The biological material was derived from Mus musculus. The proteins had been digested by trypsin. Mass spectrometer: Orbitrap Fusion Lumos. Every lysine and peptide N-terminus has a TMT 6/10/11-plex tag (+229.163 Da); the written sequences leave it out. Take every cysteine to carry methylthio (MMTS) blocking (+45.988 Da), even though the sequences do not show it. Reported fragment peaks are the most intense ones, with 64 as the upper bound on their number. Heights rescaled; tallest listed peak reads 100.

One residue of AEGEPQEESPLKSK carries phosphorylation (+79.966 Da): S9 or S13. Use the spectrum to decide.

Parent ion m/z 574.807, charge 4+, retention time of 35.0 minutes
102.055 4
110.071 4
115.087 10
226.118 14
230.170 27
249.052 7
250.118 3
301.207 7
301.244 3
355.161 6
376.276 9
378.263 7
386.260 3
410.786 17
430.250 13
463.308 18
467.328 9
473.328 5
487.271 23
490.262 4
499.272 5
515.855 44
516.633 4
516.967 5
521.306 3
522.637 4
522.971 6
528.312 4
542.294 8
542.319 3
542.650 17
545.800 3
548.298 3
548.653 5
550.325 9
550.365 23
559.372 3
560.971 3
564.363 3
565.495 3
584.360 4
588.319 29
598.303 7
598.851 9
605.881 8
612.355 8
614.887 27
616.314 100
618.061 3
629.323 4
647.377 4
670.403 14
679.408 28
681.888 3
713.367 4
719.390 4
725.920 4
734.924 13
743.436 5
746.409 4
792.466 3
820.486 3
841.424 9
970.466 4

Localization to S9 is in line with y3^2 at 410.786, y2 at 463.308 and y5^2 at 515.855; localization to S13 is not. S9 bears the modification, and the peptide is AEGEPQEES[+79.9663]PLKSK.

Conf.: secure
Peak assignments:
* 102.055 = E immonium
* 226.118 = internal PQ
* 230.170 = whole tag
* 301.207 = b1
* 355.161 = internal EPQ
* 376.276 = y1
* 410.786 = y3^2
* 430.250 = b2
* 463.308 = y2
* 467.328 = y4^2
* 487.271 = b3
* 515.855 = y5^2
* 550.365 = y6-98^2
* 560.971 = y10^3
* 588.319 = a4
* 598.303 = b4-18
* 614.887 = y7-98^2
* 616.314 = b4
* 679.408 = y8-98^2
* 713.367 = b5
* 719.390 = y8-18^2
* 743.436 = y9-98^2
* 841.424 = b6
* 970.466 = b7